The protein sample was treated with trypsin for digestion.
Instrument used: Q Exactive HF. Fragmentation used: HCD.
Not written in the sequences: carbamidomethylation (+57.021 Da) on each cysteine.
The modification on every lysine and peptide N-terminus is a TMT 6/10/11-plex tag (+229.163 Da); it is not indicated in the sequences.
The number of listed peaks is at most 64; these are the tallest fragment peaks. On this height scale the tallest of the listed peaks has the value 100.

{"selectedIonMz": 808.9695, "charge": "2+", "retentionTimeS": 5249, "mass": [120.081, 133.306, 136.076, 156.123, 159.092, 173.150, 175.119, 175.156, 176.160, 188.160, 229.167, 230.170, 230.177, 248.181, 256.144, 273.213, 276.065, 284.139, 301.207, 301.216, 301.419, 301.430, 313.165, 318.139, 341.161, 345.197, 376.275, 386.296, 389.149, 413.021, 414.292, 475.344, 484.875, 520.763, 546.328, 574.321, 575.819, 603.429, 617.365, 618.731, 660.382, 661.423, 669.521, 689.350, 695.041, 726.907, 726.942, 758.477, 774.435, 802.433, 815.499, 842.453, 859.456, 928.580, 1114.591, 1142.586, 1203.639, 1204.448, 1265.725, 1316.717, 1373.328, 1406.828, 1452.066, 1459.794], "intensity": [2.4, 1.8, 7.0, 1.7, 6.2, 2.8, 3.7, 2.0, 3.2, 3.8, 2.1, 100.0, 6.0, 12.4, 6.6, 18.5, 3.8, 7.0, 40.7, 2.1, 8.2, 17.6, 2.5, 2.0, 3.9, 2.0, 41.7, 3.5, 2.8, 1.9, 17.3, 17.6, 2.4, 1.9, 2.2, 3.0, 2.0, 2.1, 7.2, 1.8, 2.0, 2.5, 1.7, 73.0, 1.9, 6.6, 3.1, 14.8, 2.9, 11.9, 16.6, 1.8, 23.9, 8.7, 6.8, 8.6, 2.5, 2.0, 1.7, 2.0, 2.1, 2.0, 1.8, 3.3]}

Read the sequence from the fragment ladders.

With m/z 808.9695 and charge 2+, the precursor has a neutral mass of 1615.924 Da.

y series, read from the C-terminus, beginning at water plus a proton (19.018):
y1 376.275: +357.257 = K(+229.16)
y2 475.344: +99.069 = V
y3 661.423: +186.079 = W
y4 758.477: +97.054 = P
y5 815.499: +57.022 = G
y6 928.580: +113.081 = L/I
y8 1203.639: +275.059 = possibly C(+57.02) + D
y9 1316.717: +113.078 = L/I
Subtracting the last y ion from MH+: 300.21 = A with the terminal +229.16

Beginning at a proton (1.007), read the b ions from the N-terminus:
b1 301.207: +300.200 = A with the terminal +229.16
b2 414.292: +113.085 = L/I
b3 574.321: +160.029 = C(+57.02)
b4 689.350: +115.029 = D
b5 802.433: +113.083 = L/I
b6 859.456: +57.023 = G
b8 1142.586: +283.130 = possibly P + W
Difference between MH+ less water and the last b ion: 456.34 = possibly K(+229.16) + V

The spectrum matches ALCDLGPWVK, whose calculated mass is 1615.916 Da. Caveat: nothing in these steps tells L from I.

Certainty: firm
Labelled peaks:
mz,ion
376.275,y1
475.344,y2
661.423,y3
758.477,y4
815.499,y5
928.580,y6
1203.639,y8
1316.717,y9
301.207,b1
414.292,b2
574.321,b3
689.350,b4
802.433,b5
859.456,b6
1142.586,b8
273.213,a1
386.296,a2
546.328,a3
774.435,a5
1114.591,a8
256.144,int PW-28
276.065,int CD
284.139,int PW
341.161,int GPW
389.149,int LCD
159.092,immonium W
230.170,whole tag